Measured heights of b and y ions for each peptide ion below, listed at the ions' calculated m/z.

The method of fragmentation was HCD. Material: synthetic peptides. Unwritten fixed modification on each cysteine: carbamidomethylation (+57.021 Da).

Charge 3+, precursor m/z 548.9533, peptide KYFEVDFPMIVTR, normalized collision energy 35
175.119, 28 [y1]
188.121, 1 [y3++]
244.663, 2 [y4++]
276.167, 14 [y2]
292.166, 5 [b2]
310.183, 1 [y5++]
358.710, 67 [y6++]
375.235, 52 [y3]
432.244, 4 [y7++]
439.234, 6 [b3]
488.319, 100 [y4]
513.750, 2 [b8++]
568.277, 13 [b4]
619.360, 87 [y5]
667.345, 14 [b5]
716.412, 90 [y6]
782.372, 58 [b6]
863.481, 5 [y7]
929.440, 35 [b7]
978.508, 3 [y8]
1157.534, 5 [b9]

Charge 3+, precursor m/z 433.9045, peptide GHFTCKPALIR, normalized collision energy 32
175.119, 23 [y1]
195.088, 45 [b2]
285.192, 27 [y5++]
342.156, 23 [b3]
401.287, 18 [y3]
443.204, 7 [b4]
472.324, 23 [y4]
479.779, 7 [y8++]
553.313, 8 [y9++]
569.377, 100 [y5]
697.472, 8 [y6]

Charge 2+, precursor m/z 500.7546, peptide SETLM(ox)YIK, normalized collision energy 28
147.113, 16 [y1]
217.082, 56 [b2]
260.197, 5 [y2]
318.130, 8 [b3]
342.193, 2 [y5++]
392.717, 7 [y6++]
423.260, 9 [y3]
431.214, 1 [b4]
457.239, 1 [y7++]
570.296, 19 [y4]
578.249, 1 [b5]
683.380, 23 [y5]
741.312, 2 [b6]
784.427, 100 [y6]
854.396, 1 [b7]
913.470, 3 [y7]

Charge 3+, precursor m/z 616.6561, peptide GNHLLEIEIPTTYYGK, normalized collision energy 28
147.113, 4 [y1]
204.134, 2 [y2]
309.131, 4 [b3]
367.198, 5 [y3]
389.216, 3 [b7++]
415.208, 73 [y7++]
422.215, 7 [b4]
453.738, 13 [b8++]
471.750, 6 [y8++]
510.280, 3 [b9++]
530.261, 5 [y4]
535.299, 9 [b5]
558.806, 2 [b10++]
631.309, 8 [y5]
664.341, 19 [b6]
732.356, 13 [y6]
777.425, 19 [b7]
829.409, 100 [y7]
906.468, 66 [b8]
942.493, 9 [y8]
1019.552, 13 [b9]
1071.536, 3 [y9]

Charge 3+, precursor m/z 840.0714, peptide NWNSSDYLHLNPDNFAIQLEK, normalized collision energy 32
147.113, 32 [y1]
276.155, 31 [y2]
301.130, 98 [b2]
389.239, 46 [y3]
415.172, 22 [b3]
502.204, 5 [b4]
517.298, 65 [y4]
587.809, 12 [y10++]
630.382, 33 [y5]
701.419, 35 [y6]
769.902, 35 [y13++]
848.488, 16 [y7]
907.975, 9 [y15++]
962.531, 29 [y8]
965.489, 13 [y16++]
1009.005, 11 [y17++]
1052.521, 25 [y18++]
1065.487, 4 [b18++]
1077.557, 15 [y9]
1109.542, 46 [y19++]
1174.610, 100 [y10]
1288.653, 56 [y11]
1401.737, 33 [y12]
1538.796, 22 [y13]

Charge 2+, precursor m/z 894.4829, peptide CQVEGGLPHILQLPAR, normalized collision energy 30
175.119, 3 [y1]
246.156, 2 [y2]
289.096, 30 [b2]
343.209, 24 [y3]
388.165, 18 [b3]
456.293, 10 [y4]
517.208, 5 [b4]
522.819, 9 [y9++]
584.352, 14 [y5]
631.250, 5 [b6]
697.436, 19 [y6]
700.904, 4 [y13++]
744.334, 11 [b7]
750.438, 11 [y14++]
810.520, 9 [y7]
947.578, 5 [y8]
978.446, 9 [b9]
1044.631, 100 [y9]
1091.530, 8 [b10]
1204.614, 4 [b11]
1214.737, 4 [y11]
1271.758, 23 [y12]
1400.801, 21 [y13]
1445.757, 8 [b13]
1499.869, 10 [y14]

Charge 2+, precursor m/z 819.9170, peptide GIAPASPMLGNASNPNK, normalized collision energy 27
147.113, 1 [y1]
171.113, 8 [b2]
242.150, 5 [b3]
261.156, 1 [y2]
339.203, 2 [b4]
358.208, 9 [y3]
410.240, 2 [b5]
472.251, 3 [y4]
497.272, 9 [b6]
559.283, 3 [y5]
571.785, 14 [y11++]
615.301, 12 [y12++]
630.321, 2 [y6]
650.819, 1 [y13++]
699.346, 100 [y14++]
725.365, 1 [b8]
734.864, 31 [y15++]
744.363, 2 [y7]
801.385, 16 [y8]
838.449, 2 [b9]
914.469, 7 [y9]
1045.510, 4 [y10]
1080.551, 1 [b12]
1142.562, 55 [y11]
1229.594, 16 [y12]
1281.626, 1 [b14]
1300.631, 6 [y13]
1397.684, 18 [y14]
1468.721, 1 [y15]

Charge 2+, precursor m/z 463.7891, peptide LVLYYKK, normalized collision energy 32
147.113, 14 [y1]
213.160, 45 [b2]
275.208, 20 [y2]
326.244, 3 [b3]
357.713, 11 [y5++]
407.247, 5 [y6++]
438.271, 22 [y3]
601.334, 33 [y4]
652.370, 2 [b5]
714.419, 100 [y5]
813.487, 20 [y6]

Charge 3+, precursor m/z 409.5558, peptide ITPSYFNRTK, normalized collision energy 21
147.113, 1 [y1]
215.139, 15 [b2]
248.160, 1 [y2]
414.722, 2 [y6++]
458.238, 4 [y7++]
506.764, 100 [y8++]
518.305, 1 [y4]
557.288, 12 [y9++]
562.287, 4 [b5]
665.373, 2 [y5]
823.398, 1 [b7]
828.436, 3 [y6]
915.468, 3 [y7]

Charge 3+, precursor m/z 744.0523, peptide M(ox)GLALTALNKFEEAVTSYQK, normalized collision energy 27
147.113, 4 [y1]
205.064, 28 [b2]
275.171, 5 [y2]
318.148, 66 [b3]
389.185, 26 [b4]
438.235, 3 [y3]
502.269, 13 [b5]
515.292, 2 [b10++]
525.267, 9 [y4]
527.756, 1 [y9++]
588.826, 2 [b11++]
601.290, 1 [y10++]
603.317, 4 [b6]
626.314, 24 [y5]
653.347, 4 [b12++]
665.338, 5 [y11++]
674.354, 4 [b7]
717.869, 5 [b13++]
722.359, 10 [y12++]
725.383, 14 [y6]
753.387, 6 [b14++]
778.901, 14 [y13++]
787.438, 3 [b8]
796.420, 13 [y7]
802.921, 2 [b15++]
814.420, 25 [y14++]
853.445, 1 [b16++]
864.944, 65 [y15++]
901.481, 2 [b9]
921.486, 54 [y16++]
925.463, 14 [y8]
957.004, 100 [y17++]
1013.546, 12 [y18++]
1029.576, 2 [b10]
1042.057, 10 [y19++]
1054.505, 13 [y9]
1176.645, 1 [b11]
1201.573, 12 [y10]
1305.687, 1 [b12]
1329.668, 2 [y11]
1434.730, 1 [b13]
1443.711, 2 [y12]
1556.796, 1 [y13]
1627.833, 1 [y14]